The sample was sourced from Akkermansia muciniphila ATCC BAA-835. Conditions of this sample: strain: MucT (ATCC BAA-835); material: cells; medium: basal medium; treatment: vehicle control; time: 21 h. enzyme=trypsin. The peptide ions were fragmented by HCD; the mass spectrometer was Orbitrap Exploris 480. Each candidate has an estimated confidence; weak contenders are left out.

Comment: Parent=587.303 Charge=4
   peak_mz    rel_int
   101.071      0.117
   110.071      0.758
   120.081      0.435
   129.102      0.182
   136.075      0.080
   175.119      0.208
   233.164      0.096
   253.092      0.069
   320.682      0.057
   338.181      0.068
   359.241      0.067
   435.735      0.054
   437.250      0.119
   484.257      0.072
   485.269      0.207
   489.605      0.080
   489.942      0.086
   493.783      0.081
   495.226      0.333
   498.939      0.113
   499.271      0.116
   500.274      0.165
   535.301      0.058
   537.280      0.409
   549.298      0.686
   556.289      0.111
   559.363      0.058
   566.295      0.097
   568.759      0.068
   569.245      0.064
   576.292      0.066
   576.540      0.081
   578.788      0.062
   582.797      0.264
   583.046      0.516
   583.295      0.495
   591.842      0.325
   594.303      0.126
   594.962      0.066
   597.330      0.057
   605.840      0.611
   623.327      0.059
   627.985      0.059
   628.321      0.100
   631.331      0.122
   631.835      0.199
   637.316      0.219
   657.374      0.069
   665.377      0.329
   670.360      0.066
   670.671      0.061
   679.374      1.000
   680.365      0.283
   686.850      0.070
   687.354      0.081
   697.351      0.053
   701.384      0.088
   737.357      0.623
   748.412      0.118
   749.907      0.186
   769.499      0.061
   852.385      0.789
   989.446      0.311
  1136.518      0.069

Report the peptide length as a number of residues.
19 residues long.

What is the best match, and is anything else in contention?
1. RTPERVMVQIFHDGNEVYR, 99%

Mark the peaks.
  175.12 y1
  338.18 y2
  437.25 y3
  566.30 y4
  737.36 y6
  852.39 y7
  989.45 y8
  495.23 y8^2
  1136.52 y9
  568.76 y9^2
  320.68 b5^2
  435.74 b7^2
  485.27 b8^2
  549.30 b9^2
  605.84 b10^2
  679.37 b11^2
  498.94 b12^3
  537.28 b13^3
  556.29 b14^3
  594.30 b15^3
  637.32 b16^3
  623.33 b5-NH3
  597.33 b10-NH3^2
  582.80 prec-H2O^4
  583.05 prec-NH3^4
  253.09 int(HD)
  101.07 imm(Q)
  110.07 imm(H)
  120.08 imm(F)
  136.08 imm(Y)
  499.27 b12^3 isotope
  583.30 prec-NH3^4 isotope

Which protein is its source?
Uncharacterized protein (Amuc_0283, B2UMR9), residues 60 to 78.